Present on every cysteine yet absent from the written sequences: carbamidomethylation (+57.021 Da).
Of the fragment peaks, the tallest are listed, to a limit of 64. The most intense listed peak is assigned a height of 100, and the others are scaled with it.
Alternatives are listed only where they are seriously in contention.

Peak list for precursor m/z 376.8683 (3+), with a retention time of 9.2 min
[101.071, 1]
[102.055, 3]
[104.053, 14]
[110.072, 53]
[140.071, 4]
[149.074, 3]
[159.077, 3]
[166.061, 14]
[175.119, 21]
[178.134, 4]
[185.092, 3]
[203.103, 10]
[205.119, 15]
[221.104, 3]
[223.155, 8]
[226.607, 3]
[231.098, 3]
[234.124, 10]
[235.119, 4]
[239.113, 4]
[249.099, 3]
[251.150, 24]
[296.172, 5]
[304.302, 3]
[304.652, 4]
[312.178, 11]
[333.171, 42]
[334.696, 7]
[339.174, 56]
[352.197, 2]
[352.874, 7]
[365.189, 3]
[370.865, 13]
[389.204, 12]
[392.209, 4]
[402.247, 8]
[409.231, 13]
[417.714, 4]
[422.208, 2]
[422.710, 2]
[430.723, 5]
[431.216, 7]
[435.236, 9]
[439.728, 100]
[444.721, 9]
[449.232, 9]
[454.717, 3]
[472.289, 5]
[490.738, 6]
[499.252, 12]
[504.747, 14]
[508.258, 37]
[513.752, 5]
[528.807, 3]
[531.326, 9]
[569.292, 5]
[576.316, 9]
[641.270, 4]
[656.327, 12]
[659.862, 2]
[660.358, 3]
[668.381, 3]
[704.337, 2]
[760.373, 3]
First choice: IHTGERPYR
Conf.: likely
Not ruled out: LHTGERPYR (long shot)
Observed mass: 1127.583 Da
Fragment matches (best match): Imm-E = 102.055, Imm-H = 110.072, internal TG = 159.077, y1 = 175.119, internal HT-H2O = 221.104, a2 = 223.155, internal HT = 239.113, b2 = 251.150, y4^2+ = 296.172, b6-NH3^2+ = 339.174, b3 = 352.197, p-H2O^3+ = 370.865, y6^2+ = 389.204, y7-H2O^2+ = 430.723, y7-NH3^2+ = 431.216, y3 = 435.236, y7^2+ = 439.728, y8-H2O^2+ = 499.252, y8^2+ = 508.258, y6-NH3 = 760.373

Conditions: Species sampled: Homo sapiens. Experimental condition: strain: U2OS; material: cells; method: Q Exactive HF. Enzyme used for proteolysis: trypsin. Frag. method: HCD.